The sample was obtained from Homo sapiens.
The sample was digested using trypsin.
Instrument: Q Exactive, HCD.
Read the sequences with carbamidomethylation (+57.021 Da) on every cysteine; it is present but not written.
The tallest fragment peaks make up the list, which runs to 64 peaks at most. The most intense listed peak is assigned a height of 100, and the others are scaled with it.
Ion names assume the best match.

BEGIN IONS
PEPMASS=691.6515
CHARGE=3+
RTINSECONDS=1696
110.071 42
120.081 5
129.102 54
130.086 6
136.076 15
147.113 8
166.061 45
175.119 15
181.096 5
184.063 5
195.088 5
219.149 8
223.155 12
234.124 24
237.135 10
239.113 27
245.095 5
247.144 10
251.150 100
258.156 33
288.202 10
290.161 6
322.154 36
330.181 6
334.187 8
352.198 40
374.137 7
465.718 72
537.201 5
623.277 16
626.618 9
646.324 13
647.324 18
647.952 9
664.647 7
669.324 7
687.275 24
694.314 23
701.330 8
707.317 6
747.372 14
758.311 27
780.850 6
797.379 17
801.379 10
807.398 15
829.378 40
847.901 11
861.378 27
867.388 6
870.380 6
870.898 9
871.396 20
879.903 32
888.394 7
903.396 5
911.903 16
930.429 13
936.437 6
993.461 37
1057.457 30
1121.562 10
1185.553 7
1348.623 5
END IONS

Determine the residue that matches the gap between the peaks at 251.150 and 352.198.
The residue mass of threonine (T) is 101.048, which matches the gap of 101.048.

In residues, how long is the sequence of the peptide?
Residue count: 17.

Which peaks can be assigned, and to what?
175.119 y(1), 322.154 y(2), 687.275 y(5), 758.311 y(6), 871.396 y(7), 1057.457 y(9), 1185.553 y(10), 1348.623 y(11), 861.378 y(14)^2, 911.903 y(15)^2, 251.150 b(2), 352.198 b(3), 888.394 b(7), 258.156 y(2)-64, 623.277 y(5)-64, 694.314 y(6)-64, 807.398 y(7)-64, 936.437 y(8)-64, 993.461 y(9)-64, 1121.562 y(10)-64, 829.378 y(14)-64^2, 879.903 y(15)-64^2, 903.396 y(15)-17^2, 334.187 b(3)-18, 707.317 b(6)-18, 870.380 b(7)-18, 867.388 b(15)-18^2, 223.155 a(2), 374.137 int. PM(+15.99)E, 537.201 int. PM(+15.99)EY, 110.071 Imm-H, 136.076 Imm-Y

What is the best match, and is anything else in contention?
IHTPM(+15.99)EYKGELASYDM(+15.99)R
Estimated confidence: 0.99
Other contenders: none close

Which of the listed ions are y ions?
y1, y2, y5, y6, y7, y9, y10, y11, y14 and y15.

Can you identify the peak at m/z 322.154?
m/z 322.154, ion y(2), the last 2 residues (MR), charge 1+.

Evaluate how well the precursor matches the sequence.
Theory gives m/z 691.6520; the error is then -0.8 ppm.